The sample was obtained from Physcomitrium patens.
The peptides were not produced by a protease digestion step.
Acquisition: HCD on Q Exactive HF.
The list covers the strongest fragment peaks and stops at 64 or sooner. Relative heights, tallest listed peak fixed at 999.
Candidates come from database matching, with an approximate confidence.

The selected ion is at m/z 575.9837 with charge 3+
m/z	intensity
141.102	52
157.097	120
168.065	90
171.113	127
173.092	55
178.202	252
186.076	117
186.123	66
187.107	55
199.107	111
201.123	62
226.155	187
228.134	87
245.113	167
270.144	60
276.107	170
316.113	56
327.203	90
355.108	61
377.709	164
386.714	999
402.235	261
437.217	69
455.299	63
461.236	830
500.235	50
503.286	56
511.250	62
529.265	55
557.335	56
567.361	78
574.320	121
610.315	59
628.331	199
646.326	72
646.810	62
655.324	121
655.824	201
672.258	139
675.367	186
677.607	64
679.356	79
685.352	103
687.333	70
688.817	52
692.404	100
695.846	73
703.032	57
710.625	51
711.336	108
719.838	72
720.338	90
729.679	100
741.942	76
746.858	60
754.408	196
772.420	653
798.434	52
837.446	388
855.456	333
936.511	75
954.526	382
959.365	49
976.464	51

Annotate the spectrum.
402.24 -> y4; 503.29 -> y5 +T; 574.32 -> y6 +A; 675.37 -> y7 +T; 772.42 -> y8 +P; 386.71 -> y8++; 157.10 -> b2 +GV; 228.13 -> b3 +A; 327.20 -> b4 +V; 455.30 -> b5 +K; 855.46 -> b9; 954.53 -> b10 +V; 754.41 -> y8-H2O; 377.71 -> y8-H2O++; 837.45 -> b9-H2O; 936.51 -> b10-H2O; 171.11 -> internal-VA; 173.09 -> internal-TA; 186.12 -> internal-KG; 187.11 -> internal-SV; 199.11 -> internal-PT; 226.16 -> internal-KP; 270.14 -> internal-PTA; 500.24 -> internal-PDTSV

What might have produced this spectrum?
GVAVKPDTSVPTATPKGT (firm)

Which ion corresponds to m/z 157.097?
The signal at m/z 157.097 corresponds to b2, namely the first 2 residues (GV), charge 1+.